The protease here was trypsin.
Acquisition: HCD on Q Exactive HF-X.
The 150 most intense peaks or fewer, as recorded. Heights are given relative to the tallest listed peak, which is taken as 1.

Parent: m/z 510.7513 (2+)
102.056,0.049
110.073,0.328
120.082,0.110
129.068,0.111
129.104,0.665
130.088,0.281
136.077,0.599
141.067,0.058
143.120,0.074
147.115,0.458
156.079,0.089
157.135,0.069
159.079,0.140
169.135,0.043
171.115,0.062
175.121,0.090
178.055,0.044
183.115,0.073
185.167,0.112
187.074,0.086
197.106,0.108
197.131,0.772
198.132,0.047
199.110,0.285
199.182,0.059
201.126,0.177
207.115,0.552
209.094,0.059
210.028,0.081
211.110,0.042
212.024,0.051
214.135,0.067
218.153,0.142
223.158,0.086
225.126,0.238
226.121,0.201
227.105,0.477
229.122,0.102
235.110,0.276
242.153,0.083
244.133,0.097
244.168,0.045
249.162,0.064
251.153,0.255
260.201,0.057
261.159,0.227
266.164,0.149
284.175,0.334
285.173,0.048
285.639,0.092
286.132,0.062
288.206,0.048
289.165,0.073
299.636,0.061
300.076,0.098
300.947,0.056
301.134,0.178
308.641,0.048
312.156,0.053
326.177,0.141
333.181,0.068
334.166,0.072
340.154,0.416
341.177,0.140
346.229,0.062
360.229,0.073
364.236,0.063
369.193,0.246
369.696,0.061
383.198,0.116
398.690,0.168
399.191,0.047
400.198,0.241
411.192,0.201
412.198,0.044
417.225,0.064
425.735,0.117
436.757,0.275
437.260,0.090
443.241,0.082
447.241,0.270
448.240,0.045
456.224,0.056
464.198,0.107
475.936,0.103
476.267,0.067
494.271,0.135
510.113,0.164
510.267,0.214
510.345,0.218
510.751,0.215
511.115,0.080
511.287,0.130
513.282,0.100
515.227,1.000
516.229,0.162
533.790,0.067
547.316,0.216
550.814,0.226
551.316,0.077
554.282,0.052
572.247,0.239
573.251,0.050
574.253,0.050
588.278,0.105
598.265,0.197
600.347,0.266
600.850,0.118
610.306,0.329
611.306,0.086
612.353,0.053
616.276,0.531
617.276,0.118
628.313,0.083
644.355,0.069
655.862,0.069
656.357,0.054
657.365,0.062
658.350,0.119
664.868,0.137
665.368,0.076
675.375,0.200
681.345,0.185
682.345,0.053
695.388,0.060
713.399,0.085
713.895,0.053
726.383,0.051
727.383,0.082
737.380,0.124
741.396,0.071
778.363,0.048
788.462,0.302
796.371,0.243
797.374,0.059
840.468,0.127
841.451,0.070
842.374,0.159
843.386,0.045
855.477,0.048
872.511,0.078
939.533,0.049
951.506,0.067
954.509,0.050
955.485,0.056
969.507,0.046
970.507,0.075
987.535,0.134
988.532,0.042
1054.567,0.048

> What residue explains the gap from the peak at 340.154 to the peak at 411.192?
The interval measures 71.038 and matches alanine (A), residue mass 71.037.

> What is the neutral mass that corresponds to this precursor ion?
1019.488 Da [(m/z − 1.00728) × 2].

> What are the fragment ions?
y1 +K (147.12) | y2 +H (284.18) | y3 +Y (447.24) | y4 +Y (610.31) | y5 +A (681.35) | y5^2 (341.18) | y6 +D (796.37) | y6^2 (398.69) | b2 +[Gln->pyro-Glu]-QI (225.13) | b3 +D (340.15) | b4 +A (411.19) | y1-H2O (129.10) | y1-NH3 (130.09) | y2-H2O (266.16) | y6-H2O (778.36) | b2-H2O (207.12) | a2 (197.13) | a3 (312.16) | a4 (383.20) | precursor^2 (510.75) | YYH internal (464.20) | immonium H (110.07) | immonium Y (136.08) | a2 isotope (198.13) | y6^2 isotope (399.19) | b4 isotope (412.20) | y3 isotope (448.24) | y4 isotope (611.31) | y5 isotope (682.35) | y6 isotope (797.37)

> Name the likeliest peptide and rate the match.
[Gln->pyro-Glu]-QIDAYYHK
Confidence: 0.99
Other candidates: none
Further peaks fit a co-eluting peptide: GRADDTPEVIDNRLEVNK, charge 4, m/z 511.02; its peaks: b2 (214.14) | y2 (261.16) | b3 (285.17) | y3 (360.23) | b4 (400.20) | b5 (515.23) | b6 (616.28) | b8 (842.37) | y7 (872.51) | y8 (987.54)